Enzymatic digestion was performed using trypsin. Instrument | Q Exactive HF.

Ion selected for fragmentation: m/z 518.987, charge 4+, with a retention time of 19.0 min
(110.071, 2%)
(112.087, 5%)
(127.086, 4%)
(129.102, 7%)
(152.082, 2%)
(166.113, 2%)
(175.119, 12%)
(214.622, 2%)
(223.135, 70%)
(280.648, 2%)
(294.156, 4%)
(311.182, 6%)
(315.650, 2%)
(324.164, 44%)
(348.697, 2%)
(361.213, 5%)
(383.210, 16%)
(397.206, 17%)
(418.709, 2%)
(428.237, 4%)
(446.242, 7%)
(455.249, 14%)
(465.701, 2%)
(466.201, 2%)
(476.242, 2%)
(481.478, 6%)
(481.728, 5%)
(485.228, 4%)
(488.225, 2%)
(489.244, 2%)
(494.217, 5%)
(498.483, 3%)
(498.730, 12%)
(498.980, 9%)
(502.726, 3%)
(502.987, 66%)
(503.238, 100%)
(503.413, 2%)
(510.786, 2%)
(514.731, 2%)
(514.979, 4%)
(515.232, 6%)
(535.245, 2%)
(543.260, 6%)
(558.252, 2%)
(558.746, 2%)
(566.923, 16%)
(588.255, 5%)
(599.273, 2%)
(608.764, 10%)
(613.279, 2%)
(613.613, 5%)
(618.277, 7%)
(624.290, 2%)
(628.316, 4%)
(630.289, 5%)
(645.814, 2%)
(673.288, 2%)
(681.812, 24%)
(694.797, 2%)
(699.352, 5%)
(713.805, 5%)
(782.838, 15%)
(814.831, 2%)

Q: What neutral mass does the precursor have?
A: It comes to 2071.919 Da, via (m/z − 1.00728) × 4.

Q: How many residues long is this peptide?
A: Its length is 18 residues.

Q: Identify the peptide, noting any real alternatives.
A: GPRPGRGDM(+15.99)EQNDSDNRR
Assignment confidence: 0.99
Lower-ranked matches: nothing close

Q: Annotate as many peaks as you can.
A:
mz,ion
175.12,y1
166.11,y2^2
223.14,y3^2
280.65,y4^2
324.16,y5^2
502.73,y8^2
588.26,y15^3
311.18,b3
397.21,b8^2
535.25,b10^2
599.27,b11^2
713.81,b13^2
814.83,b15^2
428.24,y3-NH3
214.62,y3-NH3^2
543.26,y4-NH3
630.29,y5-NH3
315.65,y5-NH3^2
494.22,y8-NH3^2
294.16,b3-NH3
127.09,a2
502.99,p-CH4SO^4
514.73,p-NH3^4
112.09,imm R-NH3
503.24,p-CH4SO^4+i
514.98,p-NH3^4+i
515.23,p-NH3^4+2i

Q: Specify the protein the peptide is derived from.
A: Ras GTPase-activating protein-binding protein 2 (G3BP2, Q9UN86), residues 306 to 323.

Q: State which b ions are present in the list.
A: b3, b8, b10, b11, b13 and b15.